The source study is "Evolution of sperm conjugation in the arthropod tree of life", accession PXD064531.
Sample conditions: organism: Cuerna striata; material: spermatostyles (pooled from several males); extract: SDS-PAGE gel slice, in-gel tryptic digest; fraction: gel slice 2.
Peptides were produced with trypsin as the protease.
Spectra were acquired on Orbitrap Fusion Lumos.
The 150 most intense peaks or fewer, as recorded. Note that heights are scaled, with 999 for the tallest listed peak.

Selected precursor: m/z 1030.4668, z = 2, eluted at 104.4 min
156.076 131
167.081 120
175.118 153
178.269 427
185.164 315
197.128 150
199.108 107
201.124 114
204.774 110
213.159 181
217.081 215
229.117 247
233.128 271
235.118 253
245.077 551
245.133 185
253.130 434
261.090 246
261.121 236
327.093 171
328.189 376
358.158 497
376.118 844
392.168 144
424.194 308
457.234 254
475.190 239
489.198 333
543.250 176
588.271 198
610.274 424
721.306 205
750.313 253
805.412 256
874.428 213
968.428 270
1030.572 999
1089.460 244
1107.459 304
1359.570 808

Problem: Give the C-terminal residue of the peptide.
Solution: Residue: histidine (H).

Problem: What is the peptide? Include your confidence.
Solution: VLDEMLPYMTEQWGNPH
Posterior probability: 99%

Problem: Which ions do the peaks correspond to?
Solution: y_1 at 156.076, a_2 at 185.164, b_2 at 213.159, y_2-H2O at 235.118, y_2 at 253.130, b_3 at 328.189, internal DEM at 376.118, y_4 at 424.194, b_4 at 457.234, internal LDEM at 489.198, b_5 at 588.271, y_5 at 610.274, y_6-NH3 at 721.306, internal PYMTEQ at 750.313, y_8 at 968.428, y_11 at 1359.570

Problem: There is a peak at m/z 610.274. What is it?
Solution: For m/z 610.274, the assignment is y_5: the last 5 residues (WGNPH), charge 1+.

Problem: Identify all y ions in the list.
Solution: y1, y2, y4, y5, y8 and y11.

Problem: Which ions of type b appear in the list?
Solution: b2, b3, b4 and b5.